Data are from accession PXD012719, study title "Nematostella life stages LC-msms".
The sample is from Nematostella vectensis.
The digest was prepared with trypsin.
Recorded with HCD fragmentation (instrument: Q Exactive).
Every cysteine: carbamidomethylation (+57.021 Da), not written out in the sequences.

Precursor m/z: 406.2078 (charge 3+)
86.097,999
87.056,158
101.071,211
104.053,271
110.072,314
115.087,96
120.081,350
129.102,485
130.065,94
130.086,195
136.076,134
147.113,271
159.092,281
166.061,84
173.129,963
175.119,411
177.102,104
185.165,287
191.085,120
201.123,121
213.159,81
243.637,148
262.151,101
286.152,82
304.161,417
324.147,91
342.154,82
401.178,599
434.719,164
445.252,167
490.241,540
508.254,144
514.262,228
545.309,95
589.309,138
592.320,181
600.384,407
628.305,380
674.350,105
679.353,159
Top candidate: REDINVWER
Assignment confidence: almost certain
Theoretical neutral mass: 1215.5996 Da; Matched intensity: 41%; Cleavages seen: 7 of 8; Measured neutral mass: 1215.602 Da; Order not fixed by the main ion series: R1-E2
Marked peaks:
86.097,999 immonium L/I
87.056,158 immonium N
101.071,211 none
104.053,271 none
110.072,314 none
115.087,96 none
120.081,350 none
129.102,485 none
130.065,94 none
130.086,195 none
136.076,134 none
147.113,271 none
159.092,281 immonium W
166.061,84 none
173.129,963 none
175.119,411 y1
177.102,104 none
185.165,287 none
191.085,120 none
201.123,121 none
213.159,81 none
243.637,148 none
262.151,101 none
286.152,82 b2
304.161,417 y2
324.147,91 none
342.154,82 none
401.178,599 b3
434.719,164 none
445.252,167 none
490.241,540 y3
508.254,144 none
514.262,228 b4
545.309,95 none
589.309,138 y4
592.320,181 none
600.384,407 none
628.305,380 b5
674.350,105 none
679.353,159 none